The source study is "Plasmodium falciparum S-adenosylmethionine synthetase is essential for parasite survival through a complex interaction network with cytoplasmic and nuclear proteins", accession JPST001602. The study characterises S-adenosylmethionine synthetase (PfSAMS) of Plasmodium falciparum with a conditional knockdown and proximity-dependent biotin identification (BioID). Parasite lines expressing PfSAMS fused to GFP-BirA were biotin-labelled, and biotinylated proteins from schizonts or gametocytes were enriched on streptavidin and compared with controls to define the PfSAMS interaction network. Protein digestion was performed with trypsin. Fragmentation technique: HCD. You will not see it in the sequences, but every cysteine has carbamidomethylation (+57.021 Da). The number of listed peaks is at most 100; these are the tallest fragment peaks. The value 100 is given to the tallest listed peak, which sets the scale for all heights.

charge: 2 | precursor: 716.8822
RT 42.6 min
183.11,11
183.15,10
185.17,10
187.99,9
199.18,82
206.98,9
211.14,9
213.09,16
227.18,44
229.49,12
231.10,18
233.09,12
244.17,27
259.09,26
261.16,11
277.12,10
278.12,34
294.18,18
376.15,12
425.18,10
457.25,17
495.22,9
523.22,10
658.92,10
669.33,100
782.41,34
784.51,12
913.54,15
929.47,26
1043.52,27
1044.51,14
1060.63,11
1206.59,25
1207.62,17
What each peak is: 294.18: y_2, 457.25: y_3, 669.33: y_5, 782.41: y_6, 1043.52: y_8, 1206.59: y_9, 227.18: b_2, 199.18: a_2, 213.09: int PD, 261.16: int FL, 278.12: int YN, 376.15: int PDY, 523.22: int PDYF
Assignment: LLYNFLPDYFK
Reliability: 99%
Close rivals: none in contention
Modified residues: none
Molecular formula: C73H101N13O17
Mass error: +4.2 ppm
Explained intensity: 60%
Bond coverage: 6 of 10
Precursor neutral mass: 1431.750 Da
Order not fixed by the main ion series: N4-F5, P7-D8, F10-K11